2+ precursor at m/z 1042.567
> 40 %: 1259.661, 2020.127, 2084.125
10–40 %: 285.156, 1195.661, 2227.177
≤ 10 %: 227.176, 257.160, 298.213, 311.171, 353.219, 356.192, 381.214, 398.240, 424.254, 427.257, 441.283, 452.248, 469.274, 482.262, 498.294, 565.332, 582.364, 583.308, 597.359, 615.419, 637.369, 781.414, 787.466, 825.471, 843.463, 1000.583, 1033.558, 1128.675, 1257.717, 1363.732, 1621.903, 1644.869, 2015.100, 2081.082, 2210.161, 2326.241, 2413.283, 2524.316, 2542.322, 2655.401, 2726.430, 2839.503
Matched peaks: 1259.661 is y10; 843.463 is y14^2; 498.294 is b5; 597.359 is b6 +V; 825.471 is b8 +ID; 1195.661 is y10-CH4SO; 1621.903 is y14-CH4SO; 381.214 is b4-H2O; 1033.558 is prec-H2O^2; 2084.125 is prec
Candidates, best first:
#1 GIIDVVIDPM[Oxidation]ETRPMIIR, probability 35%
#2 GIIDVVIDPMETRPM[Oxidation]IIR, probability 25%
#3 anything else, probability 40%

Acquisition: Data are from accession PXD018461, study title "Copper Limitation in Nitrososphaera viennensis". Derived from Nitrososphaera viennensis EN76. Conditions of this sample: strain: EN76; material: cells; treatment: copper limitation (TETA chelator); time: 13 days; extract: TRIzol protein extract. The peptides come from proteins digested with trypsin. Instrument for these spectra: Q Exactive Plus. Charge deconvolution was applied to those fragments whose charge was readable.